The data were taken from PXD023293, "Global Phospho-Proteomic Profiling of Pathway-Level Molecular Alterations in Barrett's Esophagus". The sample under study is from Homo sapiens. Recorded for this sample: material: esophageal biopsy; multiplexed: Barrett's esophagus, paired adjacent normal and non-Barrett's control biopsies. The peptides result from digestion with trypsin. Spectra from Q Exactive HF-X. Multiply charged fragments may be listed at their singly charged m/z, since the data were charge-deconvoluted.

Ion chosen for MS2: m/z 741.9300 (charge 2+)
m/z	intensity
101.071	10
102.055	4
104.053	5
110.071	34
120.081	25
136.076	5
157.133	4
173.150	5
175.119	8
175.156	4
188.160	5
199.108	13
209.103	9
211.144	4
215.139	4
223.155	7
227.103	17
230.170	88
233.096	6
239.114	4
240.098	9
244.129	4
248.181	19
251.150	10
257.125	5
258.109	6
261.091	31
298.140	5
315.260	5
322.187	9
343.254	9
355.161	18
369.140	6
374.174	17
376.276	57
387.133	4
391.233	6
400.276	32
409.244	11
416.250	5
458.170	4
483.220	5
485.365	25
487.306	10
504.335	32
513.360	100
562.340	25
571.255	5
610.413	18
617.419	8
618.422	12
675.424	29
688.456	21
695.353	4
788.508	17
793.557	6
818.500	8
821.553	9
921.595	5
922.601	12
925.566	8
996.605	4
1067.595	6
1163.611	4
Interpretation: MELLAHLLGEK[TMT6plex] (near certain)
Elemental formula: C64[13C]4H116N15[15N]O18S
Theoretical neutral mass: 1481.8479 Da
Bond coverage: 8 of 10
Protein match: Glutathione S-transferase kappa 1 (GSTK1, Q9Y2Q3)
Residues: 203-213
Species: Homo sapiens
Neutral mass: 1481.845 Da
Explained peaks:
102.06  E immonium
104.05  M immonium
110.07  H immonium
230.17  whole tag
233.10  a2
261.09  b2
322.19  int. LAH
374.17  b3
376.28  y1
487.31  y2-H2O
562.34  y3
675.42  y4
695.35  b6
788.51  y5
925.57  y6
996.61  y7